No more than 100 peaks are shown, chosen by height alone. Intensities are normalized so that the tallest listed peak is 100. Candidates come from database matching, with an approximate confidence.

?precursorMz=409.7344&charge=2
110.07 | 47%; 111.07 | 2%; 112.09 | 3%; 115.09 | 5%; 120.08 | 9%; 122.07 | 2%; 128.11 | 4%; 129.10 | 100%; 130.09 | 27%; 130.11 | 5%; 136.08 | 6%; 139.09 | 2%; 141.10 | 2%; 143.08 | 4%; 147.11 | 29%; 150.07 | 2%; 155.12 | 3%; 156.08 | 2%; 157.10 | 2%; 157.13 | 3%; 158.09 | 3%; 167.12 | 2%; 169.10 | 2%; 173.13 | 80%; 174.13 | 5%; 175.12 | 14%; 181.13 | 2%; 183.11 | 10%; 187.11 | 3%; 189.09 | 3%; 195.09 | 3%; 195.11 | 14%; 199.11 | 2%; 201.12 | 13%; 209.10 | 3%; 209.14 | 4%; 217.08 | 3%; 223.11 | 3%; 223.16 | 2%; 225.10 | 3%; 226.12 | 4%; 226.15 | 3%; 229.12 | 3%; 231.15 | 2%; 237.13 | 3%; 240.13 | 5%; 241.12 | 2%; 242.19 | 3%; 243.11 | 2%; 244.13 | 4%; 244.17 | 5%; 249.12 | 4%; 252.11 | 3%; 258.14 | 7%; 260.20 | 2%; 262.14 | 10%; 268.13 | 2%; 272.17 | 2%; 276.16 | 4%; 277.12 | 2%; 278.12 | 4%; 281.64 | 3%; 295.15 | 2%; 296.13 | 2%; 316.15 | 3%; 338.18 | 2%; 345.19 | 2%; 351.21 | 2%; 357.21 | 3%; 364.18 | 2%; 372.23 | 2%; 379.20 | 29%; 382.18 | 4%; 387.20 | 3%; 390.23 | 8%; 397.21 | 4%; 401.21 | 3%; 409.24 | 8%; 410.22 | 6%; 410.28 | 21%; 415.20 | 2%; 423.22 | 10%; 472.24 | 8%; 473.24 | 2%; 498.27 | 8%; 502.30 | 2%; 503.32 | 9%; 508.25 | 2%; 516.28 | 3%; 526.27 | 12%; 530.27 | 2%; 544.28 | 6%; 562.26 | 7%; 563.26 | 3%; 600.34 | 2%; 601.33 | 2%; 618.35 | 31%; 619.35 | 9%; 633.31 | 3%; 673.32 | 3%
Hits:
1. SIDLKDK (probable)
2. SLDLKDK (unlikely)
Mass alone cannot separate the I and L versions.
Precursor error: -0.3 ppm
Share of listed intensity explained: 49%
Neutral mass: 817.454 Da
Residues the ladder does not order: S1-I2
Fragment annotation under the best match:
ion	m/z
y1-H2O+	129.10
a2+	173.13
y5+	618.35
y1+	147.11
y1-NH3+	130.09
b2+	201.12
y2+	262.14
b2-H2O+	183.11
y4+	503.32
y5+ iso1	619.35
y3+	390.23
internal-DLKD	472.24
a2+ iso1	174.13
y1-H2O+ iso1	130.11
y2-H2O+	244.13
b3+	316.15
y6-H2O++	357.21
y5-H2O+	600.34
internal-DLKD iso1	473.24
y3-H2O+	372.23

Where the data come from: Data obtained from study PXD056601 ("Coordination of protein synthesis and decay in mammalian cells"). The analysed material came from Mus musculus. FASP digestion (TCEP reduction, iodoacetamide alkylation, trypsin/LysC), C18 StageTip desalting; nanoLC on 50 cm C18 column, 150 min gradient, Orbitrap Exploris 480, data-dependent HCD acquisition, label-free quantification. The protease here was trypsin. Recorded with HCD fragmentation (instrument: Orbitrap Exploris 480).